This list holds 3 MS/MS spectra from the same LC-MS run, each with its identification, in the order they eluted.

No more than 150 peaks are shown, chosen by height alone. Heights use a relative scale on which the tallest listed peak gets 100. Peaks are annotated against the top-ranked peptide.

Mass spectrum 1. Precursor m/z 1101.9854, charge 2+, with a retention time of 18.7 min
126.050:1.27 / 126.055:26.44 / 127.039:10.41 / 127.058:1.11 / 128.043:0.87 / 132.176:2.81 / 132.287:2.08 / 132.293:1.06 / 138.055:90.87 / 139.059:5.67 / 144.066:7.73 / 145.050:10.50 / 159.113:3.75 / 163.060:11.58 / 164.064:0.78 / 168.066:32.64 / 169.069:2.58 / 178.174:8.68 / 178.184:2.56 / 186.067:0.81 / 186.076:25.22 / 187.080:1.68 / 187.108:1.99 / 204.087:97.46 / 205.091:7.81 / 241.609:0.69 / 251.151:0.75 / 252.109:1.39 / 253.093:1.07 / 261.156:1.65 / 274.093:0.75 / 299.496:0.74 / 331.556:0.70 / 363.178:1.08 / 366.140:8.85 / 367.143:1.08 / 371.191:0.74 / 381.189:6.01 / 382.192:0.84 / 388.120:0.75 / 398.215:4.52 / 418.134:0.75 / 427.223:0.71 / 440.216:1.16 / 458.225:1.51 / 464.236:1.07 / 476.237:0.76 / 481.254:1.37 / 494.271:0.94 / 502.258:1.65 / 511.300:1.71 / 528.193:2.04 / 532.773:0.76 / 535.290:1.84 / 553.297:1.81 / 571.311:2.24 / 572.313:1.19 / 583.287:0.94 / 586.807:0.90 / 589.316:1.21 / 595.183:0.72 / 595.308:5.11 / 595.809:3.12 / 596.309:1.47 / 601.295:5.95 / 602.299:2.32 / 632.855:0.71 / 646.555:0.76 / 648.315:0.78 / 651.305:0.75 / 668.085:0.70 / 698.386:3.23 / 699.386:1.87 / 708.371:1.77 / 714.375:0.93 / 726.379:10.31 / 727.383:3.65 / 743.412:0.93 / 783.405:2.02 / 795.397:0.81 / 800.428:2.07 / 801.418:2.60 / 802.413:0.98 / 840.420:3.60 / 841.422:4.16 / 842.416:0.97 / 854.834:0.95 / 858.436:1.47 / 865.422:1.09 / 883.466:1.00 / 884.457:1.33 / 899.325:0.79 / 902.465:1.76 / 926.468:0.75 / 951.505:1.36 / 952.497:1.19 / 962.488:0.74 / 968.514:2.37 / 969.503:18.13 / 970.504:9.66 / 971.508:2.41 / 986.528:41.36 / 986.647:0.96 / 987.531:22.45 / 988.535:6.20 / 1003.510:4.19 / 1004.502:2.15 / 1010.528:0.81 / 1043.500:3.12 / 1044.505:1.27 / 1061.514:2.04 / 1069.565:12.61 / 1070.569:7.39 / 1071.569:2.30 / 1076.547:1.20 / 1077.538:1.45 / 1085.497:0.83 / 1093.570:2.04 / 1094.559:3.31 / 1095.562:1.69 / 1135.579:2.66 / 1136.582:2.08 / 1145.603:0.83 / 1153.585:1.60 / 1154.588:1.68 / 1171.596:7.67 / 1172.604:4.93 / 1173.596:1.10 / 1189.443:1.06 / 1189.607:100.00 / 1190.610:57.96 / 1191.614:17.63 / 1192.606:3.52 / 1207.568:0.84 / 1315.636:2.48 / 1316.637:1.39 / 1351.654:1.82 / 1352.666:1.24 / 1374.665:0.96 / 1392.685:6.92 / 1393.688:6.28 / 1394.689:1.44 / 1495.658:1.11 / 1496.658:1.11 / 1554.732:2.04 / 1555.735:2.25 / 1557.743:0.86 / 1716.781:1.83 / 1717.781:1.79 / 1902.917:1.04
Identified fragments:
  261.156 y2
  398.215 y3
  511.300 y4
  800.428 y7
  187.108 b2
  589.316 b6
  726.379 b7
  840.420 b8
  381.189 y3-NH3
  783.405 y7-NH3
  458.225 b5-H2O
  571.311 b6-H2O
  708.371 b7-H2O
  159.113 a2
  698.386 a7
  138.055 ox HexNAc fragment
  144.066 ox HexNAc fragment
  168.066 ox HexNAc-2H2O
  186.076 ox HexNAc-H2O
  204.087 ox HexNAc
  366.140 ox HexHexNAc
  528.193 ox Hex2HexNAc
  595.308 Y1 2+
  986.528 Y0
  1189.607 Y1
  1392.685 Y2
  1554.732 Y3
  1716.781 Y4
  251.151 LH internal
  252.109 HN internal
  139.059 ox HexNAc fragment M+1
  169.069 ox HexNAc-2H2O M+1
  187.080 ox HexNAc-H2O M+1
  205.091 ox HexNAc M+1
  367.143 ox HexHexNAc M+1
  382.192 y3-NH3 M+1
  572.313 b6-H2O M+1
  595.809 Y1 2+ M+1
  596.309 Y1 2+ M+2
  699.386 a7 M+1
  727.383 b7 M+1
  987.531 Y0 M+1
  988.535 Y0 M+2
  1190.610 Y1 M+1
  1191.614 Y1 M+2
  1393.688 Y2 M+1
  1394.689 Y2 M+2
  1555.735 Y3 M+1
  1717.781 Y4 M+1
Rank 1: SVTTSLHN[Glycan:HexNAc2Hex5]K (0.90)
Theoretical neutral mass: 2201.9421 Da
Explained intensity: 71%
Taxon: Mus musculus

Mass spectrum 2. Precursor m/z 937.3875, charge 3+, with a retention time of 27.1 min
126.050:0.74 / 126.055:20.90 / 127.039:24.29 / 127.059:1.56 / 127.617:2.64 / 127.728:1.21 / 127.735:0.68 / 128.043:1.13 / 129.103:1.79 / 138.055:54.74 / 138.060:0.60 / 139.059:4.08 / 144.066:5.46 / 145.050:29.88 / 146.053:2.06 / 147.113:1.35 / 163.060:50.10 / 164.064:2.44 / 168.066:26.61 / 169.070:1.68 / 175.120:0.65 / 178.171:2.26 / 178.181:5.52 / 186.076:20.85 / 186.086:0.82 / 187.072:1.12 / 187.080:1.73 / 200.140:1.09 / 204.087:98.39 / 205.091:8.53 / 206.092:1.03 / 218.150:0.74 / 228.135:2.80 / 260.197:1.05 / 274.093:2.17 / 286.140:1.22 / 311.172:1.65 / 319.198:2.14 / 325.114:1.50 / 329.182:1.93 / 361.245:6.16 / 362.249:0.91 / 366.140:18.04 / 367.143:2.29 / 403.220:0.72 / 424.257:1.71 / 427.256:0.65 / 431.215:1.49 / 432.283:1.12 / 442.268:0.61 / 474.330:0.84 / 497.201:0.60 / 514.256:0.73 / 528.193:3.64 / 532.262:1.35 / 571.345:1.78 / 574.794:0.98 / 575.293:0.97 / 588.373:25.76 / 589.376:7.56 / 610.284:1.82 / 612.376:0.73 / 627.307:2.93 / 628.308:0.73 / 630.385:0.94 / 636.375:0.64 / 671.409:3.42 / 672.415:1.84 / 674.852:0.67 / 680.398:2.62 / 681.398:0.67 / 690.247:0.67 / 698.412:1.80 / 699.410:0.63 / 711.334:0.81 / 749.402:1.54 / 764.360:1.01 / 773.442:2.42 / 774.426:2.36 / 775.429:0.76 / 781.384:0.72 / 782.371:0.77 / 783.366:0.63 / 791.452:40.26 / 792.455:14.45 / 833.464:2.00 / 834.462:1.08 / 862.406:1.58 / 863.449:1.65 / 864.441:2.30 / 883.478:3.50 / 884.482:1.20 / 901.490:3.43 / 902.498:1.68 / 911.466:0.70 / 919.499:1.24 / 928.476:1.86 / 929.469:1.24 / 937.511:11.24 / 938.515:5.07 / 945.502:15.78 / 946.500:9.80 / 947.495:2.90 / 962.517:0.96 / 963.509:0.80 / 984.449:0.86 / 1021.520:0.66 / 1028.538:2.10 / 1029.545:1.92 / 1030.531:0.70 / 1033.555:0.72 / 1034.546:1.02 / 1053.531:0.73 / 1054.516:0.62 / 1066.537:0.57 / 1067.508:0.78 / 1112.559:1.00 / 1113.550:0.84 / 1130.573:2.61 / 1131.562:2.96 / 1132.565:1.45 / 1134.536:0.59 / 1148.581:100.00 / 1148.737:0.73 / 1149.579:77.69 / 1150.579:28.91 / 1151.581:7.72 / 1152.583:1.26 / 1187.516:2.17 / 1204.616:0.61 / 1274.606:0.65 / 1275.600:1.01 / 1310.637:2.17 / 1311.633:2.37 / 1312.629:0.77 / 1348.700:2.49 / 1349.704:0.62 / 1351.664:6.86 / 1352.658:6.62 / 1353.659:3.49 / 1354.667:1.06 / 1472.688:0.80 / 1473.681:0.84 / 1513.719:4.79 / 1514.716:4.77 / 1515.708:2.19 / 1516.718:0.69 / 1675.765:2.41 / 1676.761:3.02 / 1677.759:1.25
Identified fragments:
  147.113 y1
  319.198 y3
  432.283 y4
  187.072 b2
  286.140 b3
  627.307 b6
  129.103 y1-H2O
  200.140 y2-H2O
  610.284 b6-NH3
  138.055 ox HexNAc fragment
  144.066 ox HexNAc fragment
  168.066 ox HexNAc-2H2O
  186.076 ox HexNAc-H2O
  204.087 ox HexNAc
  366.140 ox HexHexNAc
  528.193 ox Hex2HexNAc
  945.502 Y0
  1148.581 Y1
  1351.664 Y2
  1513.719 Y3
  1675.765 Y4
  228.135 NI internal
  311.172 NIT-H2O internal
  329.182 NIT internal
  139.059 ox HexNAc fragment M+1
  169.070 ox HexNAc-2H2O M+1
  187.080 ox HexNAc-H2O M+1
  205.091 ox HexNAc M+1
  206.092 ox HexNAc M+2
  367.143 ox HexHexNAc M+1
  628.308 b6 M+1
  946.500 Y0 M+1
  947.495 Y0 M+2
  1149.579 Y1 M+1
  1150.579 Y1 M+2
  1151.581 Y1 M+3
  1352.658 Y2 M+1
  1353.659 Y2 M+2
  1354.667 Y2 M+3
  1514.716 Y3 M+1
  1515.708 Y3 M+2
  1516.718 Y3 M+3
  1676.761 Y4 M+1
  1677.759 Y4 M+2
Rank 1: DAVNN[Glycan:HexNAc2Hex9]ITAK (0.90)
Theoretical neutral mass: 2809.1269 Da
Explained intensity: 60%

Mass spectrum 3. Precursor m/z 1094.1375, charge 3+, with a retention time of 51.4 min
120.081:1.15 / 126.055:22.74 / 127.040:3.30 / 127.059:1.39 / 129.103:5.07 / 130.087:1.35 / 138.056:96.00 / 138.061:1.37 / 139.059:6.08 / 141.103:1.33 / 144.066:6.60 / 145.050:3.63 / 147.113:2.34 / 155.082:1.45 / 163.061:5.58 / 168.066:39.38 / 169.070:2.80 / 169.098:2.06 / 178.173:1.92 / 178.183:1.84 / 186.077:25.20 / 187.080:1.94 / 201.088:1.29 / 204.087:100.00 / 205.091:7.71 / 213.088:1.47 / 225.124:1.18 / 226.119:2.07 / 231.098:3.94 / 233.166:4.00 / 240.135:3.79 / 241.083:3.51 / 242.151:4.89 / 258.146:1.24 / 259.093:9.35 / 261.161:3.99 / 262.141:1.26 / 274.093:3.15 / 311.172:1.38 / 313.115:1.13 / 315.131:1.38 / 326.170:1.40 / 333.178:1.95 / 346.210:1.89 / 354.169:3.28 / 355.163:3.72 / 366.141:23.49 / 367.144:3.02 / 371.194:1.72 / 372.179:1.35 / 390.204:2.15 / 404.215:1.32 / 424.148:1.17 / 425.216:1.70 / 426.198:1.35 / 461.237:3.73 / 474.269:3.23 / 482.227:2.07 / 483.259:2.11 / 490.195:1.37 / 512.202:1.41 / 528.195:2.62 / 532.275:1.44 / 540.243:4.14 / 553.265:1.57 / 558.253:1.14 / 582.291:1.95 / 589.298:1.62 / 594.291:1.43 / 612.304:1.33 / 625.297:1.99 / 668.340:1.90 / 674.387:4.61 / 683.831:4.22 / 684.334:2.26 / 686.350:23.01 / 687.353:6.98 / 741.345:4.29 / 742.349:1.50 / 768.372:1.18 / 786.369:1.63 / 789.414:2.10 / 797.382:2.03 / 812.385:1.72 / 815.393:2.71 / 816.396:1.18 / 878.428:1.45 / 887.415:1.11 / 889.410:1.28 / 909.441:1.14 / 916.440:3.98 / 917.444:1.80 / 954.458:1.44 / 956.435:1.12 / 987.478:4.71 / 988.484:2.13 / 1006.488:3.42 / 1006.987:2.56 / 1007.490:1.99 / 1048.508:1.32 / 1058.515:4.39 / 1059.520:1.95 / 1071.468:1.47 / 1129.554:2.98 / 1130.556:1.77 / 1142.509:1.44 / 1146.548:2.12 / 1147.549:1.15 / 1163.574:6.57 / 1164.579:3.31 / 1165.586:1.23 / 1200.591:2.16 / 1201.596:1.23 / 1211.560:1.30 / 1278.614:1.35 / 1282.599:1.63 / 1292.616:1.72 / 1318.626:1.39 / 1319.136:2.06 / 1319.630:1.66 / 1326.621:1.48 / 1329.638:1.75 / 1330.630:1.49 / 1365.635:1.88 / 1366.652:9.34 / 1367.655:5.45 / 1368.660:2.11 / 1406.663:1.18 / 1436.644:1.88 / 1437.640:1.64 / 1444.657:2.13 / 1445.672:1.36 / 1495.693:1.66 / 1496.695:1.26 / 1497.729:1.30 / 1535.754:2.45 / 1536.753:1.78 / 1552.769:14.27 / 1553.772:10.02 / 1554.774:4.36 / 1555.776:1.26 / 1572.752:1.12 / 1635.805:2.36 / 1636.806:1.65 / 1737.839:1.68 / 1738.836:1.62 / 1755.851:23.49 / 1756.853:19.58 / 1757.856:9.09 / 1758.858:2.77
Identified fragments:
  147.113 y1
  346.210 y3
  474.269 y4
  674.387 y6
  789.414 y7
  1163.574 y10
  582.291 y10 2+
  1292.616 y11
  261.161 b2
  390.204 b3
  1278.614 b11
  129.103 y1-H2O
  130.087 y1-NH3
  1048.508 y9-H2O
  1146.548 y10-NH3
  233.166 a2
  138.056 ox HexNAc fragment
  144.066 ox HexNAc fragment
  168.066 ox HexNAc-2H2O
  186.077 ox HexNAc-H2O
  204.087 ox HexNAc
  366.141 ox HexHexNAc
  512.202 ox HexHexNAcFuc
  528.195 ox Hex2HexNAc
  878.428 Y1 2+
  1552.769 Y0
  1755.851 Y1
  242.151 IQ internal
  490.195 PYND internal
  139.059 ox HexNAc fragment M+1
  169.070 ox HexNAc-2H2O M+1
  187.080 ox HexNAc-H2O M+1
  205.091 ox HexNAc M+1
  367.144 ox HexHexNAc M+1
  1147.549 y10-NH3 M+1
  1164.579 y10 M+1
  1165.586 y10 M+2
  1553.772 Y0 M+1
  1554.774 Y0 M+2
  1555.776 Y0 M+3
  1756.853 Y1 M+1
  1757.856 Y1 M+2
  1758.858 Y1 M+3
Rank 1: FLEPYN[Glycan:HexNAc3Hex6Fuc1]DSIQAQK (0.90)
Theoretical neutral mass: 3279.3699 Da
Explained intensity: 62%

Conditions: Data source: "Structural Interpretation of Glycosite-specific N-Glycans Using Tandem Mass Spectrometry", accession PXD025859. Experimental condition: organism: Mus musculus; material: brain; treatment: untreated; extract: MAX glycopeptide enrichment. Enzyme used for proteolysis: trypsin. The instrument in this experiment was Orbitrap Fusion Lumos; ions were fragmented by HCD.